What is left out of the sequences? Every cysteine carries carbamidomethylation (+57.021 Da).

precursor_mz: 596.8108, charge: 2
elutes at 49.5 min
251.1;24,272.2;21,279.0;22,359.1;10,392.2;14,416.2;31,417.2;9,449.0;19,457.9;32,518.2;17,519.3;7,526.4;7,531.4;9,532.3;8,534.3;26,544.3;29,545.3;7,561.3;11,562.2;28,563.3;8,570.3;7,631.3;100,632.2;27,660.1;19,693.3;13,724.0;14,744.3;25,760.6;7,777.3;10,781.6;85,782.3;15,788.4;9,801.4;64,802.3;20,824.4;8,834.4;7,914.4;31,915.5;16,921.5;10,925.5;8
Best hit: MFLGLSQGSPR
Estimated confidence: 0.99
Not ruled out: n/a
Modifications: none; Elemental formula: C52H85N15O15S; Theoretical neutral mass: 1191.6070 Da; Matched intensity: 70%; Backbone bonds with an ion: 9 of 10; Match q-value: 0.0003; Source protein: Cleavage and polyadenylation specificity factor (TCDM_04462, V5BGQ0); Protein positions: 1372-1382
Marked peaks: y6 631.3 | y8 801.4 | y9++ 457.9 | y9 914.4 | y4 416.2 | y5 544.3 | b5 562.2 | y6 iso1 632.2 | a5 534.3 | y7 744.3 | a2 251.1 | b2 279.0 | y2 272.2 | y8 iso1 802.3 | y9 iso1 915.5 | b3 392.2 | b9 921.5 | y3 359.1 | b7 777.3 | y10++ 531.4 | y4 iso1 417.2 | b5 iso1 563.3 | y5 iso1 545.3 | y5-H2O 526.4 | b8 834.4

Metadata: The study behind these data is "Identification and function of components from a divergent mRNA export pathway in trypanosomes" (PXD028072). organism=Trypanosoma cruzi Dm28c. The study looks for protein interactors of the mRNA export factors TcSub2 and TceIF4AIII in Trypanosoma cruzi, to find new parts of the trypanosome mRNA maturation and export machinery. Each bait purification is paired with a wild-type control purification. Experimental condition: strain: Dm28c; treatment: pull-down bait TcSub2. The proteins were cleaved with trypsin. The data come from LTQ Orbitrap XL ETD. Fragment masses are of low resolution, good to about 0.5 m/z.